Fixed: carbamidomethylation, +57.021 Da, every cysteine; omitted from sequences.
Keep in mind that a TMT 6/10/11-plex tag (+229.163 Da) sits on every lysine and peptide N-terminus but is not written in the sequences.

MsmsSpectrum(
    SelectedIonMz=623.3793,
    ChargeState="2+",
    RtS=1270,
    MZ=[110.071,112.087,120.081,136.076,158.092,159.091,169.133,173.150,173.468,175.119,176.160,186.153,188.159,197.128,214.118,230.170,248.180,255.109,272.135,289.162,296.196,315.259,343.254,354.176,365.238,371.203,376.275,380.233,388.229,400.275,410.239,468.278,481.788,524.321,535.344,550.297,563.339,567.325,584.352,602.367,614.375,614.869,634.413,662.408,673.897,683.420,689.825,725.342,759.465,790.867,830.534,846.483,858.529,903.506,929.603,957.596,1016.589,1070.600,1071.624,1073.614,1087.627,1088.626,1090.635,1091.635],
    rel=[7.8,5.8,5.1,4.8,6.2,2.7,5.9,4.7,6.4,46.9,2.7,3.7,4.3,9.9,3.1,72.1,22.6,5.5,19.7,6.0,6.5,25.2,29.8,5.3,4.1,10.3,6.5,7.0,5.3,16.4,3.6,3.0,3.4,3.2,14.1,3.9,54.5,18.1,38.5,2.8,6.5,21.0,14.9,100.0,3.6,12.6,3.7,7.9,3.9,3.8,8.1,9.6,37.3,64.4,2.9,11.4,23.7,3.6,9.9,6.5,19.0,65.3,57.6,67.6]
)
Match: LGYVPVVNR
Confidence: secure, 99%
Formula: C55[13C]4H97N14[15N]O14 | Calculated mass: 1244.7444 Da | Precursor mass error: -0.3 ppm | Share of listed intensity explained: 65% | Bond coverage: 8 of 8 | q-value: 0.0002 | Source protein: Vacuolar protein sorting-associated protein 1 (CTHT_0061810, G0SFF0)
Explained peaks:
ion	m/z
y1+	175.12
y2+	289.16
y3+	388.23
y5+	584.35
y6+	683.42
y7+	846.48
y8+	903.51
b1+	343.25
b2+	400.28
b3+	563.34
b4+	662.41
b5+	759.47
b6+	858.53
b7+	957.60
y1-NH3+	158.09
y2-NH3+	272.14
y3-NH3+	371.20
y5-NH3+	567.33
a1+	315.26
a3+	535.34
a4+	634.41
a6+	830.53
a7+	929.60
precursor-H2O++	614.38
precursor-NH3++	614.87
VP-CO internal	169.13
VP internal	197.13
VN internal	214.12
VPV internal	296.20
PVVN internal	410.24
imm R-NH3	112.09
imm Y	136.08
whole tag	230.17

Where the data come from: The sample analysed here came from Thermochaetoides thermophila. Sample details: strain: CGMCC 3.17990; material: mycelium; medium: CCM medium; time: 3 days growth; temperature: 30, 50 and 55 °C mixed in one TMT set; fraction: 15. The peptides result from digestion with trypsin. Instrument: Q Exactive Plus, HCD.